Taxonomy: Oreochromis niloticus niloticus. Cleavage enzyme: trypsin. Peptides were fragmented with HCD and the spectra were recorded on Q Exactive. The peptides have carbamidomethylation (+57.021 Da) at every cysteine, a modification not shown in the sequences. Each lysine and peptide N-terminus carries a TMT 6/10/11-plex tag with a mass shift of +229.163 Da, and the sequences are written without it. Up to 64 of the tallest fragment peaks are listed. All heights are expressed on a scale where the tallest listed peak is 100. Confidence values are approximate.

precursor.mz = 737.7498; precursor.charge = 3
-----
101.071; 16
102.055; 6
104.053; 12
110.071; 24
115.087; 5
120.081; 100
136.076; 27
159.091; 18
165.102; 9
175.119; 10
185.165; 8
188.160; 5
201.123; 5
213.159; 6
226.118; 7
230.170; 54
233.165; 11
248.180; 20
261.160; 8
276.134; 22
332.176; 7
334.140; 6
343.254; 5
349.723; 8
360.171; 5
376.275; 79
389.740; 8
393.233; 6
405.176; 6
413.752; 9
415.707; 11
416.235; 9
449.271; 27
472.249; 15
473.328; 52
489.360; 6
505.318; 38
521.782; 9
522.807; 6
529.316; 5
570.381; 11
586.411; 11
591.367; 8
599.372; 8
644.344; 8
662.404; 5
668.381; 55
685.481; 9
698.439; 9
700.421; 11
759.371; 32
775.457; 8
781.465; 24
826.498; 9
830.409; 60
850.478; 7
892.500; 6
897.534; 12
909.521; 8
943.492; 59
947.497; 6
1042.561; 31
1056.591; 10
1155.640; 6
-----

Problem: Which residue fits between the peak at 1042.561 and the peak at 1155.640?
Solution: The spacing of 113.079 matches leucine or isoleucine (L/I), whose residue mass is 113.084.

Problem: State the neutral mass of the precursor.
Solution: The calculation (m/z − 1.00728) × 3 returns 2210.228 Da.

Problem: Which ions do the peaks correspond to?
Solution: immonium F = 120.081, y1 = 376.275, b6 = 830.409, b7 = 943.492, y3 = 668.381, intact tag = 230.170, y2 = 505.318, b5 = 759.371, b8 = 1042.561, immonium Y = 136.076, y4 = 781.465, int(FQ) = 276.134, immonium Q = 101.071, int(IF-28) = 233.165, y6 = 1056.591, b2 = 416.235, y5 = 909.521, b4 = 644.344, int(LV-28) = 185.165, int(IF) = 261.160, int(LV) = 213.159, y5-17 = 892.500, immonium E = 102.055, b9 = 1155.640, y14-17^2 = 947.497, b3 = 529.316

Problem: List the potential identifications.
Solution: {"ADIDDALVIFQLYEK": "99%"}